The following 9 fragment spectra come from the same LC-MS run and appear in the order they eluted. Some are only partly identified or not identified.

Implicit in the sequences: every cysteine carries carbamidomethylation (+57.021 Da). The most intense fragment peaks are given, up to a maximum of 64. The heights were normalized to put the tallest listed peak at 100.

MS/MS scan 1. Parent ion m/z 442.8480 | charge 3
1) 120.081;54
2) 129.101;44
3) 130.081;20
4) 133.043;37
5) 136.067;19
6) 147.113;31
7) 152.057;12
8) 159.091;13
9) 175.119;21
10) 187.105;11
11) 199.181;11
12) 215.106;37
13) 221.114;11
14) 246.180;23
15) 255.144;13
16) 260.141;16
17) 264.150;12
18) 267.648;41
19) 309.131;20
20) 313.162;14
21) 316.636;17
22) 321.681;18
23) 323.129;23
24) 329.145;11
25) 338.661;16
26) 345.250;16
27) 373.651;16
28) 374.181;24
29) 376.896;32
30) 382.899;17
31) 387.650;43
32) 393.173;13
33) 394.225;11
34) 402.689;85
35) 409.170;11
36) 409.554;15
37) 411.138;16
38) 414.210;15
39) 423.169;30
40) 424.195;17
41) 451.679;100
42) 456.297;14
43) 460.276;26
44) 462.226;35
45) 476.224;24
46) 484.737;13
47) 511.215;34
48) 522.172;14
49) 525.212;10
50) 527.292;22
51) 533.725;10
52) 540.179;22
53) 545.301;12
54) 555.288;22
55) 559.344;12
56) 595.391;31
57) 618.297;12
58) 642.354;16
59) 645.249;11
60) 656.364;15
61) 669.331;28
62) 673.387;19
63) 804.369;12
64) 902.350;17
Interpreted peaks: 411.138 b3, 645.249 b5, 323.129 b5^2+, 387.650 b6^2+, 423.169 b7^2+, 902.350 b8, 451.679 b8^2+, 525.212 b9^2+, 313.162 b3-H3PO4, 338.661 b6-H3PO4^2+, 374.181 b7-H3PO4^2+, 804.369 b8-H3PO4, 402.689 b8-H3PO4^2+, 476.224 b9-H3PO4^2+, 120.081 immonium F, 133.043 immonium C(cam)
Candidate peptides:
- SRS[+79.9663]PHEAGFCV, 0.65
- S[+79.9663]RSPHEAGFCV, 0.35
Localization is not certain.
From protein: RNA-binding protein 12 (RBM12, Q9NTZ6)
Location: 422-432

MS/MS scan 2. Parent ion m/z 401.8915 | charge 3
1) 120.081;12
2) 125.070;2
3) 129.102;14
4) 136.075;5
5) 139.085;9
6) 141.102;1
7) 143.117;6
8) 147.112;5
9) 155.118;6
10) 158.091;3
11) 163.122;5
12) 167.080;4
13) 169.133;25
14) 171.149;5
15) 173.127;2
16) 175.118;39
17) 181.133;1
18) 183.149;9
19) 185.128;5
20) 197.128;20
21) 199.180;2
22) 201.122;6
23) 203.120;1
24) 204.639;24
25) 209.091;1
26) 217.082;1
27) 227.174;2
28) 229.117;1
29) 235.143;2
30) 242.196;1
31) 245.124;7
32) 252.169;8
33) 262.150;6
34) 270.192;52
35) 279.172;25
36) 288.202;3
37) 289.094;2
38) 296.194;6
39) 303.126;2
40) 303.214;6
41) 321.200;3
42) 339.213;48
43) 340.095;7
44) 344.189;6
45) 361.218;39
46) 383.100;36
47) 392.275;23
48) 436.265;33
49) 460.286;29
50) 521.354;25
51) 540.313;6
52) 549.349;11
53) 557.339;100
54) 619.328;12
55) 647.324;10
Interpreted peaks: 175.118 y1, 262.150 y2, 361.218 y3, 460.286 y4, 557.339 y5, 279.172 y5^2+, 270.192 b2, 647.324 b5, 158.091 y1-NH3, 245.124 y2-NH3, 344.189 y3-NH3, 540.313 y5-NH3, 339.213 b3-H3PO4, 436.265 b4-H3PO4, 549.349 b5-H3PO4, 242.196 a2, 619.328 a5, 169.133 internal-PV-CO, 197.128 internal-PV, 296.194 internal-PVV
Candidate peptides:
- RLS[+79.9663]PLPVVSR, 0.99
Mods: phosphorylation on S3
Share of listed intensity explained: 66%
From protein: Histone-lysine N-methyltransferase 2D (KMT2D, O14686)
Location: 652-661

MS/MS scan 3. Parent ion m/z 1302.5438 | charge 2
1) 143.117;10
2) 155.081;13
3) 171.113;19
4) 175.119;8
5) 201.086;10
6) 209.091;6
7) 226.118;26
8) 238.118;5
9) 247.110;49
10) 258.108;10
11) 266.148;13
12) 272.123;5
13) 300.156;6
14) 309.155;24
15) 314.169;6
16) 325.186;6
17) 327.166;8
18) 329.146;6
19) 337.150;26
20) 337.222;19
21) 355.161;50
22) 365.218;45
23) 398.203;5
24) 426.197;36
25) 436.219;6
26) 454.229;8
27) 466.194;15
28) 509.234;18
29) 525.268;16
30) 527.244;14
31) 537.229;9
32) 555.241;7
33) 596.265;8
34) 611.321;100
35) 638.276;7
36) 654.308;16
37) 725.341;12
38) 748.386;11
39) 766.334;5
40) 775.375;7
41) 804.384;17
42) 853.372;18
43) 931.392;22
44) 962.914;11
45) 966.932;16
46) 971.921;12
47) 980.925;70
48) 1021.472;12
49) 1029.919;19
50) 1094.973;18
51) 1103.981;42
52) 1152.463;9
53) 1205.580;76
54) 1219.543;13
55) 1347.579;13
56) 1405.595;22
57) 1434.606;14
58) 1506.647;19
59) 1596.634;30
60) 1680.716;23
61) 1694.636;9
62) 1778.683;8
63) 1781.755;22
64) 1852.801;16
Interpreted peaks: 247.110 y2, 611.321 y6, 748.386 y7, 1021.472 y10, 1778.683 y17, 171.113 b2, 300.156 b3, 454.229 b5, 525.268 b6, 654.308 b7, 725.341 b8, 1219.543 y12-H3PO4, 1405.595 y14-H3PO4, 1506.647 y15-H3PO4, 1680.716 y17-H3PO4, 1781.755 y18-H3PO4, 1852.801 y19-H3PO4, 1103.981 y23-H3PO4^2+, 436.219 b5-H2O, 143.117 a2, 226.118 internal-PGA, 258.108 internal-GAE, 266.148 internal-PPA, 272.123 internal-AEA, 329.146 internal-GAEA, 355.161 internal-AEPG, 365.218 internal-PPAV, 426.197 internal-PGAEA, 527.244 internal-PGAEAT
Candidate peptides:
- VAEPGAEATSSTGEES[+79.9663]GSEHPPAVPM, 0.90
- VAEPGAEATSSTGEESGS[+79.9663]EHPPAVPM, 0.05
Localization is not certain.
Mods: phosphorylation on S16
Share of listed intensity explained: 53%
From protein: Ribosomal RNA processing protein 1 homolog B (RRP1B, Q14684)
Location: 443-468

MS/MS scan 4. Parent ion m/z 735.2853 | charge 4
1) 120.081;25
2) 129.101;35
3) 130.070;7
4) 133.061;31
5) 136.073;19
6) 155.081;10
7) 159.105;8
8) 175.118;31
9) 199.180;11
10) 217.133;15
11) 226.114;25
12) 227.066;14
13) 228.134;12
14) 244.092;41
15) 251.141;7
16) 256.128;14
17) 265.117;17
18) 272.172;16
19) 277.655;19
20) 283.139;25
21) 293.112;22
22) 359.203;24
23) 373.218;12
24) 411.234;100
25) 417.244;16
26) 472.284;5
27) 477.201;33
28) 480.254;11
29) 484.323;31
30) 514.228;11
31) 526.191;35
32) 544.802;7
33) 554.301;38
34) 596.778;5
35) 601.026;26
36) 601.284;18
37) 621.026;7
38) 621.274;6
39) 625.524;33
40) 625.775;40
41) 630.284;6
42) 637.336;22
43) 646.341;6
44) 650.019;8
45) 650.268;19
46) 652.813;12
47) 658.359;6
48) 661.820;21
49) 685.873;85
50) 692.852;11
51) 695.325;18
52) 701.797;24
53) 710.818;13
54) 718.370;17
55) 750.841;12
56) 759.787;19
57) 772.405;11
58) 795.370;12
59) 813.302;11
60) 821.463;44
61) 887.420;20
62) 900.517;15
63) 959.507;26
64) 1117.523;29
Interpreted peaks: 175.118 y1, 417.244 y3, 554.301 y4, 277.655 y4^2+, 821.463 y7, 411.234 y7^2+, 695.325 y12^2+, 244.092 b2, 646.341 y12-H3PO4^2+, 750.841 y13-H2O^2+, 227.066 b2-NH3, 514.228 internal-PPFGD, 120.081 immonium F
Candidate peptides:
- DQPPFGDS[+79.9663]DDS[+79.9663]VEADKSS[+79.9663]PGIHLER, 0.45
- DQPPFGDS[+79.9663]DDS[+79.9663]VEADKS[+79.9663]SPGIHLER, 0.30
Localization is not certain.

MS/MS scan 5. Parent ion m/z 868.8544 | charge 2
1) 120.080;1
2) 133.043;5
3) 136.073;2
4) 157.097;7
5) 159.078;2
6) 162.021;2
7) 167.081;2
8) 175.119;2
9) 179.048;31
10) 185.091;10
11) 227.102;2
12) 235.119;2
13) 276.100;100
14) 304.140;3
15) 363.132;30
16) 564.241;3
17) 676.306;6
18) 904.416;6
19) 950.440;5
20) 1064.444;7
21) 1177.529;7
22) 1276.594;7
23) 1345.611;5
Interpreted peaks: 179.048 y1, 276.100 y2, 363.132 y3, 1177.529 y10, 159.078 b2, 676.306 b7-H3PO4, 904.416 b9-H3PO4, 1064.444 b10-H3PO4, 1276.594 b12-H3PO4, 157.097 internal-SP-CO, 167.081 internal-SP-H2O, 185.091 internal-SP, 235.119 internal-PH, 564.241 internal-PHDVD, 133.043 immonium C(cam)
Candidate peptides:
- SAS[+79.9663]PHDVDLCLVSPC, 0.95
Mods: phosphorylation on S3
Share of listed intensity explained: 91%
From protein: Microtubule-associated protein 1S (MAP1S, Q66K74)
Location: 729-743

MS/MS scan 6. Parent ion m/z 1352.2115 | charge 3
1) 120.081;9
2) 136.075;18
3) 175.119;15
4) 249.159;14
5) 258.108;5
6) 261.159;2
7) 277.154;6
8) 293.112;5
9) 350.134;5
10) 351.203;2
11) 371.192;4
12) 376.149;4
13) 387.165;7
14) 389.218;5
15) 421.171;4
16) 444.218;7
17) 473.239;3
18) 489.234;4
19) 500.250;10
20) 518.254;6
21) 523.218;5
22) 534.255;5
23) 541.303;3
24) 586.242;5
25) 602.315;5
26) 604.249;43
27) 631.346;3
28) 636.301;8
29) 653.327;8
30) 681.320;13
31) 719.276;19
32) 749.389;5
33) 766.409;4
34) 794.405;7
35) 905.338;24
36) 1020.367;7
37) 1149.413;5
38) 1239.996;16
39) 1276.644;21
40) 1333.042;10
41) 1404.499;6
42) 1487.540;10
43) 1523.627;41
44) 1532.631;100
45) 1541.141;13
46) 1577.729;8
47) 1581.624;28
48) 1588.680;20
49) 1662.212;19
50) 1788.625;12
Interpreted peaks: 175.119 y1, 444.218 y4, 604.249 y5, 719.276 y6, 905.338 y8, 1020.367 y9, 1149.413 y10, 277.154 b2, 534.255 b5, 681.320 b6, 794.405 b7, 586.242 y5-H2O, 1404.499 y13-H3PO4, 1581.624 y28-H3PO4^2+, 249.159 a2, 653.327 a6, 766.409 a7, 258.108 internal-EGA, 350.134 internal-YEG, 389.218 internal-GAFL, 421.171 internal-YEGA, 120.081 immonium F, 136.075 immonium Y
Candidate peptides:
- LYEGAFLPS[+79.9663]SQWPRPKPDGEDTS[+79.9663]GEEDADDCPGDR isolated at M+1, 0.35
- LYEGAFLPSS[+79.9663]QWPRPKPDGEDTS[+79.9663]GEEDADDCPGDR isolated at M+1, 0.30
- LYEGAFLPSSQWPRPKPDGEDT[+79.9663]S[+79.9663]GEEDADDCPGDR isolated at M+1, 0.15
- LYEGAFLPS[+79.9663]S[+79.9663]QWPRPKPDGEDTSGEEDADDCPGDR isolated at M+1, 0.05
Localization is not certain.

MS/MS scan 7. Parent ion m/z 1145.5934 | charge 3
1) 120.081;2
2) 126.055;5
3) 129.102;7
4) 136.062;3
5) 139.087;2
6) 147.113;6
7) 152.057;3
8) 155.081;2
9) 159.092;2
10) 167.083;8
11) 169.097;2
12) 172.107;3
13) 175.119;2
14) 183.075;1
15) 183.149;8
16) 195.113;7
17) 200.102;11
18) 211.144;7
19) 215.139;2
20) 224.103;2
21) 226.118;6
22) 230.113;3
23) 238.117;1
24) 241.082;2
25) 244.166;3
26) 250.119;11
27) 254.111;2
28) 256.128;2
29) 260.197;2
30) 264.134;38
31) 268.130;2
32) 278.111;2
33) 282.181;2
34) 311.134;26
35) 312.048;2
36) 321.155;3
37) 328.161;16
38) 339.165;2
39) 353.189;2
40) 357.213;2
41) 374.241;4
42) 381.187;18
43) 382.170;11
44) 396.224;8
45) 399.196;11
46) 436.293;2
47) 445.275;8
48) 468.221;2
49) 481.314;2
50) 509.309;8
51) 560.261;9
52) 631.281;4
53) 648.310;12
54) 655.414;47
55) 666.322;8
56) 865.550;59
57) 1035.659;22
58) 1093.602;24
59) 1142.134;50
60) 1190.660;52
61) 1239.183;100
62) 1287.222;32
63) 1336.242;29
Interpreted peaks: 147.113 y1, 260.197 y2, 374.241 y3, 445.275 y4, 655.414 y6, 865.550 y8, 1035.659 y10, 1093.602 y20^2+, 1142.134 y21^2+, 1190.660 y22^2+, 1239.183 y23^2+, 1336.242 y25^2+, 200.102 b2, 328.161 b3, 399.196 b4, 129.102 y1-H2O, 357.213 y3-NH3, 481.314 y9-NH3^2+, 183.075 b2-NH3, 311.134 b3-NH3, 381.187 b4-H2O, 382.170 b4-NH3, 666.322 b7-H3PO4, 172.107 a2, 169.097 internal-AP, 183.149 internal-PL-CO, 195.113 internal-PP, 211.144 internal-PL, 282.181 internal-PLA, 396.224 internal-PLAN, 436.293 internal-PPLK, 509.309 internal-PLANI
Candidate peptides:
- QAQAPTS[+79.9663]PPPPPPPLKAEQEEEGLPLPLANIK, 0.85
- QAQAPT[+79.9663]SPPPPPPPLKAEQEEEGLPLPLANIK, 0.05
Localization is not certain.
Mods: phosphorylation on S7
Share of listed intensity explained: 77%
From protein: Zinc finger protein 579 (ZNF579, Q8NAF0)
Location: 477-508

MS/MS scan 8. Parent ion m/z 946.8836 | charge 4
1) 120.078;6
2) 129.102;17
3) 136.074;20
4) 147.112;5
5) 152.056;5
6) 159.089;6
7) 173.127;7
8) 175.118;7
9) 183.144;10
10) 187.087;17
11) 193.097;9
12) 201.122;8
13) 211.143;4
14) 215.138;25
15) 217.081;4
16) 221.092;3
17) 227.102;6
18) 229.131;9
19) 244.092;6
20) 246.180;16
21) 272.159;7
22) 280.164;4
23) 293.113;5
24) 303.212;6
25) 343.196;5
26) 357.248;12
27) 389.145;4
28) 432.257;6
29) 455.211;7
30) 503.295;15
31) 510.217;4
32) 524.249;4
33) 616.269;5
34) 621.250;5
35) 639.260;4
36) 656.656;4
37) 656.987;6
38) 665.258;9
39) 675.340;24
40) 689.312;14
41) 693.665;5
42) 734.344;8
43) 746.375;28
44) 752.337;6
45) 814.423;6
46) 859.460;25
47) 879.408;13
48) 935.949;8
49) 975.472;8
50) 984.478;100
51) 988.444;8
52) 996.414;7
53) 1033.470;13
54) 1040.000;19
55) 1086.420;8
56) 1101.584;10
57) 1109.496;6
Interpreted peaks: 175.118 y1, 303.212 y2, 432.257 y3, 503.295 y4, 675.340 y6, 746.375 y7, 859.460 y8, 1101.584 y10, 1033.470 y18^2+, 689.312 y18^3+, 879.408 y16-H3PO4^2+, 935.949 y17-H3PO4^2+, 984.478 y18-H3PO4^2+, 734.344 b7-H3PO4, 1086.420 b11-H3PO4, 665.258 b14-H3PO4^2+, 201.122 a2, 193.097 internal-GY-CO, 211.143 internal-PI, 221.092 internal-GY, 227.102 internal-EP, 244.092 internal-GEG, 293.113 internal-YE, 136.074 immonium Y
Candidate peptides:
- LDDAHS[+79.9663]LGS[+79.9663]GAGEGYEPIS[+79.9663]DDELDEILAGDAEKR, 0.75

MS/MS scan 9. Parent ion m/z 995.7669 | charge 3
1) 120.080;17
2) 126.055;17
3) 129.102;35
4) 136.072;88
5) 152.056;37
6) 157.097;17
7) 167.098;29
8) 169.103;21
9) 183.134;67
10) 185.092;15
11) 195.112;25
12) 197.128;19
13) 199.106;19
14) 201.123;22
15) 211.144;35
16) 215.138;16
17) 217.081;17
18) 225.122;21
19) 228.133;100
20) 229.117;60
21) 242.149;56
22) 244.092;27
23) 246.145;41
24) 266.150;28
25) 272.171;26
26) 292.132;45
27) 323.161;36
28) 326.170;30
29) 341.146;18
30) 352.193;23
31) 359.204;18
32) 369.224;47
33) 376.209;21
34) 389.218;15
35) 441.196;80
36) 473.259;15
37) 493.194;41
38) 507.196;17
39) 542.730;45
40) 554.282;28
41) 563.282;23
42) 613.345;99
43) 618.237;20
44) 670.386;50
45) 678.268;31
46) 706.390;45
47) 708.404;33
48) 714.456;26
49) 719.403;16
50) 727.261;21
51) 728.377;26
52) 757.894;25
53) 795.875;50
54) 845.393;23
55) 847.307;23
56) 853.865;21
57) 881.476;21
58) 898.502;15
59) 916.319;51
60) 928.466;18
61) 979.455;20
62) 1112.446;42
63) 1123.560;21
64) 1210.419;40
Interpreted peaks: 246.145 y2, 618.237 b6, 847.307 b9, 1210.419 b12, 727.261 b14^2+, 228.133 y2-H2O, 229.117 y2-NH3, 507.196 b11-H3PO4^2+, 1112.446 b12-H3PO4, 678.268 b14-H3PO4^2+
Candidate peptides:
- KGSDDDGGDS[+79.9663]PVQDIDTPEVDLYQLQV, 0.90
Mods: phosphorylation on S10
Share of listed intensity explained: 19%
From protein: Histone deacetylase complex subunit SAP30 (SAP30, O75446)
Location: 129-155

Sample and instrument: This sample is of Homo sapiens origin. Proteomic and phosphoproteomic profiling of a panel of AML, esophageal and hepatocellular carcinoma cell lines, each grown in three independent cultures, to train a machine learning model that ranks anti-cancer drugs by efficacy. Runs are basal profiles without drug treatment. Proteins were proteolysed with trypsin. The measurements were made on Q Exactive Plus.